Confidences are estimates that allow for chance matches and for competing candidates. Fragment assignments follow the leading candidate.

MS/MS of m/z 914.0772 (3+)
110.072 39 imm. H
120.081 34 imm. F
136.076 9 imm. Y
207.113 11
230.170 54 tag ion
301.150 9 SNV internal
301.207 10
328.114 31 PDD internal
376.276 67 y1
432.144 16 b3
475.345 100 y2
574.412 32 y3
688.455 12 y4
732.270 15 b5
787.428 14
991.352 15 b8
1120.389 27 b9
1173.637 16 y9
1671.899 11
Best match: [Acetyl]-MEEYHSGDEVSFNPDDASNVVK[TMT6plex] 90%
Mods: acetylation on the N-terminus and a TMT 6/10/11-plex tag on K22
Chemical formula: C114[13C]4H175N28[15N]O44S
Error: -2.7 ppm
Explained intensity: 91%
Backbone bonds with an ion: 9 of 21
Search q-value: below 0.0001
Protein match: Dynein light chain Tctex-type 1 (dynlt3, Q6TGT3)
Location: 1-22
Measured neutral mass: 2739.210 Da

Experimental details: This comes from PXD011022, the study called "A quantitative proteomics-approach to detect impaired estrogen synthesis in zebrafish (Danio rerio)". Taxonomy: Danio rerio. Recorded for this sample: material: testis; time: 21 days exposure. The enzyme used for digestion was trypsin. Spectrometer: Q Exactive.